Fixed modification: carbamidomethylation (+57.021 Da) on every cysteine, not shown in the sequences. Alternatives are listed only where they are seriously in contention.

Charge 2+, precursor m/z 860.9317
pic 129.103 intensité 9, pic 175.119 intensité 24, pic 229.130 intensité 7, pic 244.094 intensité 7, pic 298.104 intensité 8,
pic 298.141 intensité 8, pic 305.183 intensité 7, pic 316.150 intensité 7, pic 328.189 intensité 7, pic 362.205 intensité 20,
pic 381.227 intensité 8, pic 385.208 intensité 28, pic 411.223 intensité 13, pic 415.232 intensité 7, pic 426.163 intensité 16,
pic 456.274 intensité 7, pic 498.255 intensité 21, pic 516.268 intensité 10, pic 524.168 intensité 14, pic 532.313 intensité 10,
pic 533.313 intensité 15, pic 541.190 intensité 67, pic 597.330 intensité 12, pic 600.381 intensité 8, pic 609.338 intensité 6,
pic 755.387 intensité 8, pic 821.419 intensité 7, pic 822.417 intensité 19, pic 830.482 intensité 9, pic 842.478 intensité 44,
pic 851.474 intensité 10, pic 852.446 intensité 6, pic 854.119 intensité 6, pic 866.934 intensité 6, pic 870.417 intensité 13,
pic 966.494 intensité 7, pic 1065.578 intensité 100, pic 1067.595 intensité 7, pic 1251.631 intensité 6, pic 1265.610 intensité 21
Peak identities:
y1: 175.119
b3: 456.274
y5: 609.338
b6: 755.387
y7: 851.474
b7: 870.417
y8: 966.494
y11: 1265.610
Proposed sequence: IWRPSDDIEGIYTR (confidence 90%)
Modifications: none
Elemental formula: C77H117N21O24
Monoisotopic mass: 1719.8580 Da
Precursor error: -5.3 ppm
Cleavages seen: 5 of 13
From protein: GB1/RHD3-type G domain-containing protein (SEY1, A0A8S8ZF01)
Position in protein: 631-644
Taxon: Sordaria macrospora

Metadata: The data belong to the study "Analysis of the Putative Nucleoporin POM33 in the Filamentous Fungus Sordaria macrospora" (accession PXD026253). Species sampled: Sordaria macrospora. Conditions of this sample: material: mycelium; medium: biomalt maize medium (BMM), liquid; time: 3 days growth; extract: anti-TagRFP-T pulldown, in-gel tryptic digest. Digestion: trypsin. Acquired on Q Exactive HF. Charge deconvolution was applied to those fragments whose charge was readable.